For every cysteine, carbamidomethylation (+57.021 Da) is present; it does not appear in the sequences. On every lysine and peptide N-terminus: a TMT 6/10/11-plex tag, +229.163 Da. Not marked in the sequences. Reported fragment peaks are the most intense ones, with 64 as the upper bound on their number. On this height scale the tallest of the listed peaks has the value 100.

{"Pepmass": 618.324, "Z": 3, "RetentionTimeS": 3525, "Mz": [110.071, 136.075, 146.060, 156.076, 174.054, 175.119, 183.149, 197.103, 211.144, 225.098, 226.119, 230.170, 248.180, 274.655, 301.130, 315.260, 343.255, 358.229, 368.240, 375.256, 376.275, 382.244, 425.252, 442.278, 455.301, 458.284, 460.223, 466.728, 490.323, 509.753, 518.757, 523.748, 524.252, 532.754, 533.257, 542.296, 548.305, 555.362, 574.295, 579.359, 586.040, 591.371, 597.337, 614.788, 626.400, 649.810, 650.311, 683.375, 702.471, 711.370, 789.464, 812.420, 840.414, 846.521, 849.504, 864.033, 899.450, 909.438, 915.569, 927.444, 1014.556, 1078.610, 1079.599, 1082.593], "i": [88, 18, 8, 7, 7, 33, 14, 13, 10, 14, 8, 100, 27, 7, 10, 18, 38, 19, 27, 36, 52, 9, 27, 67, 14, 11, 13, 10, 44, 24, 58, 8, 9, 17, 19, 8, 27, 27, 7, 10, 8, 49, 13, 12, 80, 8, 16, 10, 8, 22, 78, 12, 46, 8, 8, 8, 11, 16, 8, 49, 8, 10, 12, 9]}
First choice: QW(+3.99)YESHYALPLGR
Confidence: 90%
Modifications: oxidation to kynurenine on W2; Formula: C83[13C]4H126N21[15N]O23; Explained intensity: 58%; Backbone bonds with an ion: 10 of 12; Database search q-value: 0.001; Precursor neutral mass: 1851.950 Da
Matched peaks:
175.119  y1
442.278  y4
555.362  y5
626.400  y6
789.464  y7
358.229  b1
548.305  b2
711.370  b3
840.414  b4
927.444  b5
532.754  b6^2
649.810  b8^2
425.252  y4-NH3
909.438  b5-H2O
523.748  b6-H2O^2
683.375  a3
812.420  a4
899.450  a5
183.149  internal LP-CO
197.103  internal SH-CO
211.144  internal LP
225.098  internal SH
301.130  internal HY
110.071  H immonium
136.075  Y immonium
230.170  whole tag
524.252  b6-H2O^2 isotope
533.257  b6^2 isotope

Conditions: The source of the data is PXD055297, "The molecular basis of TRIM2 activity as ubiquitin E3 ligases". Species in the dataset: Homo sapiens and Mus musculus. Recorded for this sample: method: TMT isobaric labelling, high pH reversed-phase fractionation, nanoLC-MS/MS DDA; fraction: fraction 3. Enzyme used for proteolysis: trypsin. Fragmentation was carried out by HCD.